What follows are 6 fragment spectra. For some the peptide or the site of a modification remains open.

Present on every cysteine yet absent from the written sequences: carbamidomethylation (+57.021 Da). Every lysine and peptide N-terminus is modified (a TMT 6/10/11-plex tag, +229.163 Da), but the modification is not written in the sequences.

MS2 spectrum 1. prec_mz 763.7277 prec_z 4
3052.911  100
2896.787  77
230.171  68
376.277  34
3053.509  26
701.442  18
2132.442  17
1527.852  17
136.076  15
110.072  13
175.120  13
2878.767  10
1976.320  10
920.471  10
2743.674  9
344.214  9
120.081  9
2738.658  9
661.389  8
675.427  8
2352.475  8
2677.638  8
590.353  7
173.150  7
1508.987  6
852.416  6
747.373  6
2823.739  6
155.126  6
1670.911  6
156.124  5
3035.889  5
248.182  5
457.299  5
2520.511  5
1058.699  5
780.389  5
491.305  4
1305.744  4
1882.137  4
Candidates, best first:
#1 NISFNDKKFVIKPIDK (90%)
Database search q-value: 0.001; Measured neutral mass: 3050.882 Da
Assigned peaks:
376.277 y1 +K
491.305 y2 +D
701.442 y4 +PI
1058.699 y5 +K
2132.442 y10
344.214 b1 +N
457.299 b2 +I
920.471 b6
120.081 imm(F)
230.171 cleaved tag

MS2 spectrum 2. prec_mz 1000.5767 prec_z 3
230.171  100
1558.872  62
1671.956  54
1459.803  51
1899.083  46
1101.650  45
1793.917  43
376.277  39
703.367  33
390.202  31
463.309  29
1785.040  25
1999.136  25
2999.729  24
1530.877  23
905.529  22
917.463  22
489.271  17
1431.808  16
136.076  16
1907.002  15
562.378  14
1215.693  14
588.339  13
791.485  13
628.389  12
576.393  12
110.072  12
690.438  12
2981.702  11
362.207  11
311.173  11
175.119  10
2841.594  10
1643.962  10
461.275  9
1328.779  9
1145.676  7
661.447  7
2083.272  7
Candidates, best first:
#1 CVVDVDANKVILNPVNTNLSK (99%)
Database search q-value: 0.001; From protein: Kinesin-like protein KIF13B (KIF13B, Q9NQT8); Measured neutral mass: 2998.708 Da
Assigned peaks:
376.277 y1 +K
463.309 y2 +S
576.393 y3 +L
690.438 y4 +N
791.485 y5 +T
905.529 y6 +N
1101.650 y8 +PV
1215.693 y9 +N
1328.779 y10 +L
2083.272 y15
390.202 b1 +C
489.271 b2 +V
588.339 b3 +V
703.367 b4 +D
917.463 b6 +VD
1459.803 b9 +ANK
1558.872 b10 +V
1671.956 b11 +I
1785.040 b12 +L
1899.083 b13 +N
362.207 a1
461.275 a2
1431.808 a9
1530.877 a10
1643.962 a11
2999.729 precursor
311.173 internal-NPV
230.171 cleaved tag

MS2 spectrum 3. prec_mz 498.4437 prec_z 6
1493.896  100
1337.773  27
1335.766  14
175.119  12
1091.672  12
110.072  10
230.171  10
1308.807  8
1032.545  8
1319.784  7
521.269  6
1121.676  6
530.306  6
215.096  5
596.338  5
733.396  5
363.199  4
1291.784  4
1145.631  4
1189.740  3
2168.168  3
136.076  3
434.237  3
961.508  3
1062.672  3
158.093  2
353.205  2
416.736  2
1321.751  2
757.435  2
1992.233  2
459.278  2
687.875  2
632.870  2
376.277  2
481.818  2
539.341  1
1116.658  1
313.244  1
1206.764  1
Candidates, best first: unassigned
Measured neutral mass: 2984.619 Da

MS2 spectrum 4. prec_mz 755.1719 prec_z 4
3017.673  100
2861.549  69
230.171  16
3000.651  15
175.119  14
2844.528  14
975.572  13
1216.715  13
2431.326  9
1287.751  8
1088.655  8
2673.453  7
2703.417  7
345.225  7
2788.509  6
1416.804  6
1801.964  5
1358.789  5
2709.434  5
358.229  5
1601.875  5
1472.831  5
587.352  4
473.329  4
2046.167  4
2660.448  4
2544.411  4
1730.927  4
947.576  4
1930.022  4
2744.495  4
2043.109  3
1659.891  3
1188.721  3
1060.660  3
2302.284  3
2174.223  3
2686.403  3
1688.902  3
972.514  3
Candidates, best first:
#1 QMKELQAANESKQQELEAVR (99%)
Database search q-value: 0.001; From protein: Switch-associated protein 70 (SWAP70, Q9UH65); Measured neutral mass: 3016.658 Da
Assigned peaks:
175.119 y1 +R
345.225 y3 +AV
587.352 y5 +LE
972.514 y8 +QQE
1416.804 y10 +SK
1659.891 y12 +NE
1730.927 y13 +A
1801.964 y14 +A
1930.022 y15 +Q
2043.109 y16 +L
2660.448 y19 +MKE
358.229 b1 +Q
975.572 b4 +MKE
1088.655 b5 +L
1216.715 b6 +Q
1287.751 b7 +A
1358.789 b8 +A
1472.831 b9 +N
1601.875 b10 +E
1688.902 b11 +S
2046.167 b12 +K
2174.223 b13 +Q
2302.284 b14 +Q
2431.326 b15 +E
2544.411 b16 +L
2673.453 b17 +E
2744.495 b18 +A
947.576 a4
1060.660 a5
1188.721 a6
3017.673 precursor
230.171 cleaved tag

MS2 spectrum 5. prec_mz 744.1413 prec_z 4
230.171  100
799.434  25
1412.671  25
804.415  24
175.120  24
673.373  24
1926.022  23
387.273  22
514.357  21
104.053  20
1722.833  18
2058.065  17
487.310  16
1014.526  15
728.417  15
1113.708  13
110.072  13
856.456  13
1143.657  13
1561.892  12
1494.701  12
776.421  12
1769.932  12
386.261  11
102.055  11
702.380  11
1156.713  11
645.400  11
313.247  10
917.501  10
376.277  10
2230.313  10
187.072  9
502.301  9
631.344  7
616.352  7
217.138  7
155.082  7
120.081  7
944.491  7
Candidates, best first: unidentified
Measured neutral mass: 2972.536 Da

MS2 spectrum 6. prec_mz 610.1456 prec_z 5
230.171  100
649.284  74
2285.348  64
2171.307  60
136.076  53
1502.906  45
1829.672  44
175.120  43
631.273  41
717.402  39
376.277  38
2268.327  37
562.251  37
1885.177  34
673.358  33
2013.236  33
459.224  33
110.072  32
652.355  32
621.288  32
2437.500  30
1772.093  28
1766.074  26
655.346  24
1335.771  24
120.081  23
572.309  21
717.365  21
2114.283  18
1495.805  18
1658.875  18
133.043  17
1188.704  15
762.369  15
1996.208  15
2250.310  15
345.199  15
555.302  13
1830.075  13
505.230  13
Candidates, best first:
#1 DCGSLNGTQILRPPKVLSPGVSHR (99%)
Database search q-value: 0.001; From protein: Mediator of DNA damage checkpoint protein 1 (MDC1, Q14676); Measured neutral mass: 3045.692 Da
Assigned peaks:
175.120 y1 +R
555.302 y5
652.355 y6 +P
1502.906 y12
1772.093 y14 +LR
1885.177 y15 +I
2013.236 y16 +Q
2114.283 y17 +T
2171.307 y18 +G
2285.348 y19 +N
345.199 b1 +D
505.230 b2 +C
562.251 b3 +G
649.284 b4 +S
762.369 b5 +L
1996.208 y16-NH3
2268.327 y19-NH3
631.273 b4-H2O
621.288 a4
110.072 imm(H)
133.043 imm(C(cam))
230.171 cleaved tag

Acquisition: The material is from Homo sapiens. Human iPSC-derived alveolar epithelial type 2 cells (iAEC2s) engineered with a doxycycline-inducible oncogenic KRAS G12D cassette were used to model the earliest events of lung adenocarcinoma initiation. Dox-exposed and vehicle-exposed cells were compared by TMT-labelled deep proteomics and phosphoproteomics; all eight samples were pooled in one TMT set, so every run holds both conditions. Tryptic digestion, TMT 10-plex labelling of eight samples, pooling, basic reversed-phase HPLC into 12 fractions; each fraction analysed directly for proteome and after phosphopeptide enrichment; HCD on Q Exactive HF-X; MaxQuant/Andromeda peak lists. The digest was prepared with trypsin. These spectra were measured on Q Exactive HF-X. Note that fragments of known charge are reported as if singly charged.